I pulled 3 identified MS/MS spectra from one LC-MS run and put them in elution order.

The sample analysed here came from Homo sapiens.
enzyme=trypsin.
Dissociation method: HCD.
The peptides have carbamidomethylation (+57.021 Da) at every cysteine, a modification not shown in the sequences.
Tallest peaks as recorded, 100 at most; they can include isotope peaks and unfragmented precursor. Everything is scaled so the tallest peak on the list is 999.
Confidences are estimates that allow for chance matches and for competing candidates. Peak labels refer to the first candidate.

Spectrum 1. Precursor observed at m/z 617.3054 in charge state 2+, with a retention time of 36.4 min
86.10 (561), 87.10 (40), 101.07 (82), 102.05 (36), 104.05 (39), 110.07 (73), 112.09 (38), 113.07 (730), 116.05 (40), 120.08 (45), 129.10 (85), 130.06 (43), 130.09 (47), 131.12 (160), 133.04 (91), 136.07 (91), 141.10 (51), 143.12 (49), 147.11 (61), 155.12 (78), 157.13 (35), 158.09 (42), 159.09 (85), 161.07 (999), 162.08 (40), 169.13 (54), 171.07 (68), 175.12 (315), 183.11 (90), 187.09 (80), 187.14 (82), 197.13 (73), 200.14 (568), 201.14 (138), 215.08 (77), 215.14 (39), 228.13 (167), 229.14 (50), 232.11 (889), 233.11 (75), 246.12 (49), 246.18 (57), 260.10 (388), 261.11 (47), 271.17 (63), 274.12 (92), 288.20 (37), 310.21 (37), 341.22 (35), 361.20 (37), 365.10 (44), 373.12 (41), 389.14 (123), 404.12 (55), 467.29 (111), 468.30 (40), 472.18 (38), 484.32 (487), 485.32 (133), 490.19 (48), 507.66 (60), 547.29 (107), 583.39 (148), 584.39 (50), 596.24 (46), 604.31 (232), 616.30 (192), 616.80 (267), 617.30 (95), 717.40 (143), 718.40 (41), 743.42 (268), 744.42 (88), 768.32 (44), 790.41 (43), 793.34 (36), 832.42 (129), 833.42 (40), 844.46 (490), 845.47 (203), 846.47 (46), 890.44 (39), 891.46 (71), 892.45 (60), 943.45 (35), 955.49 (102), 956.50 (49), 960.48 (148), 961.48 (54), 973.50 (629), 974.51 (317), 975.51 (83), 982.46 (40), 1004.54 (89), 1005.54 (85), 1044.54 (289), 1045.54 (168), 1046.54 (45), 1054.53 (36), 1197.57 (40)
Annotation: 86.10 (imm(L/I)) | 87.10 (imm(L/I) M+1) | 102.05 (imm(E)) | 104.05 (imm(M)) | 112.09 (imm(R-NH3)) | 133.04 (imm(C(cam))) | 158.09 (y1-NH3) | 175.12 (y1) | 271.17 (y2-NH3) | 288.20 (y2) | 310.21 (int PVL) | 467.29 (y4-NH3) | 468.30 (y4-NH3 M+1) | 484.32 (y4) | 485.32 (y4 M+1) | 490.19 (int ETCV) | 583.39 (y5) | 584.39 (y5 M+1) | 617.30 (precursor²⁺) | 743.42 (y6) | 744.42 (y6 M+1) | 844.46 (y7) | 845.47 (y7 M+1) | 846.47 (y7 M+2) | 955.49 (y8-H2O) | 956.50 (y8-H2O M+1) | 973.50 (y8) | 974.51 (y8 M+1) | 975.51 (y8 M+2) | 1044.54 (y9) | 1045.54 (y9 M+1)
Leading candidate: [+42.0106]-M[+15.9949]AETCVPVLR (0.99)
Error: +5.6 ppm; Stretches of unproven order: P7-V8

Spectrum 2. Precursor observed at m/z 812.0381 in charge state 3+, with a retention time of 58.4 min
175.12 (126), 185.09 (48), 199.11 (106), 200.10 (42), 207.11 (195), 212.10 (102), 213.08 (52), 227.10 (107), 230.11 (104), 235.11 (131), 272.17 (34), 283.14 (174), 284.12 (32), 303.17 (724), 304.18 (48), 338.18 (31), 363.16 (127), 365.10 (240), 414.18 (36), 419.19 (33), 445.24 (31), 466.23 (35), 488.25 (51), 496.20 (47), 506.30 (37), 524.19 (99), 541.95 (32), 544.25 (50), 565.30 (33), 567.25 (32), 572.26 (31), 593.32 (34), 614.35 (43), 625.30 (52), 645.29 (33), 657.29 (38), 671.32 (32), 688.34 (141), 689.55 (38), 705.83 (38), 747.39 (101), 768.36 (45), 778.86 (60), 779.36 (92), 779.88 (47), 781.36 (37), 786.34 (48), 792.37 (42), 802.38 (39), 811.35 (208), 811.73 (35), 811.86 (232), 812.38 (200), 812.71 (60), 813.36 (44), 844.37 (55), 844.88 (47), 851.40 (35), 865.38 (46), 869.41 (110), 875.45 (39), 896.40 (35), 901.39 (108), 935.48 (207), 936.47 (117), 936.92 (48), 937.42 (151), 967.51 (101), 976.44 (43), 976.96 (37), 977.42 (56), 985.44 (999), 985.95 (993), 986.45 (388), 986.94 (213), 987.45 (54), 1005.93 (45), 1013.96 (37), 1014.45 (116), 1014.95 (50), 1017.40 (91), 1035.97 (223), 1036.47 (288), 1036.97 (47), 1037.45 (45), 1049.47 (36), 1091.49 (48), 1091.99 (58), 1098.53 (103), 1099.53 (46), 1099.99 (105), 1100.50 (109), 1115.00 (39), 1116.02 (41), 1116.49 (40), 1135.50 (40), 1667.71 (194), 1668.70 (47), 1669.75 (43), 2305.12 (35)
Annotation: 175.12 (y1) | 199.11 (int TP) | 200.10 (int AQ) | 207.11 (a2) | 212.10 (int QT-H2O) | 230.11 (int QT) | 235.11 (b2) | 283.14 (int PAN) | 303.17 (y2) | 304.18 (y2 M+1) | 363.16 (b3) | 414.18 (int PANM) | 567.25 (y9²⁺) | 671.32 (y5-NH3) | 688.34 (y5) | 778.86 (y12²⁺) | 779.36 (y12²⁺ M+1) | 786.34 (y6-NH3) | 901.39 (y14²⁺) | 936.92 (y15²⁺) | 937.42 (y15²⁺ M+1) | 976.44 (y16-H2O²⁺) | 985.44 (y16²⁺) | 985.95 (y16²⁺ M+1) | 986.45 (y16²⁺ M+2) | 1017.40 (y8-NH3) | 1035.97 (y17²⁺) | 1036.47 (y17²⁺ M+1) | 1036.97 (y17²⁺ M+2) | 1091.49 (y18-NH3²⁺) | 1091.99 (y18-NH3²⁺ M+1) | 1099.99 (y18²⁺) | 1100.50 (y18²⁺ M+1) | 1669.75 (y13-H2O)
Leading candidate: YAQTPANMFYIVACDNRDQR as its M+1 isotope (0.90)
Stretches of unproven order: Y1-A2, N7-M8, F9-I11, V12-D15, N16-D18

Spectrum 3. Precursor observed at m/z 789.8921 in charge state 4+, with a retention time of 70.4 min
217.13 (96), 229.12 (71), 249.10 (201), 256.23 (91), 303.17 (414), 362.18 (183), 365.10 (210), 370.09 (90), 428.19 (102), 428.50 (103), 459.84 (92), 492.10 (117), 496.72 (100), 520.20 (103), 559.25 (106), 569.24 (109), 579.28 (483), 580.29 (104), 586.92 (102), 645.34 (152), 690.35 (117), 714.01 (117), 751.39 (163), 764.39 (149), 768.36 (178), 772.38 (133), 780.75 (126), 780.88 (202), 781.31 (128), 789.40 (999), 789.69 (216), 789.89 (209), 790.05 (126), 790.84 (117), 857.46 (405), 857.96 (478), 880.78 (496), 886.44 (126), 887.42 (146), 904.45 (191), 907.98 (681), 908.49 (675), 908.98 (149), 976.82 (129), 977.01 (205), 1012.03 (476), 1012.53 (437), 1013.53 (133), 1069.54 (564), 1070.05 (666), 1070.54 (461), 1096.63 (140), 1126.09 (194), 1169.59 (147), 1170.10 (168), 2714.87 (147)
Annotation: 229.12 (int ID) | 303.17 (y2) | 520.20 (int DFEQ) | 579.28 (y4) | 580.29 (y4 M+1) | 857.46 (y14²⁺) | 857.96 (y14²⁺ M+1) | 886.44 (y7-H2O) | 887.42 (y7-NH3) | 904.45 (y7) | 907.98 (y15²⁺) | 1012.03 (y17²⁺) | 1012.53 (y17²⁺ M+1) | 1069.54 (y18²⁺) | 1126.09 (y19²⁺) | 1169.59 (y20²⁺) | 1170.10 (y20²⁺ M+1)
Leading candidate: QSEGDGPFSIDAHTGLLQLERPLDFEQR as its M+1 isotope (0.90)
Stretches of unproven order: Q1-F8, A12-H13, G15-R21, P22-D24, F25-E26, Q27-R28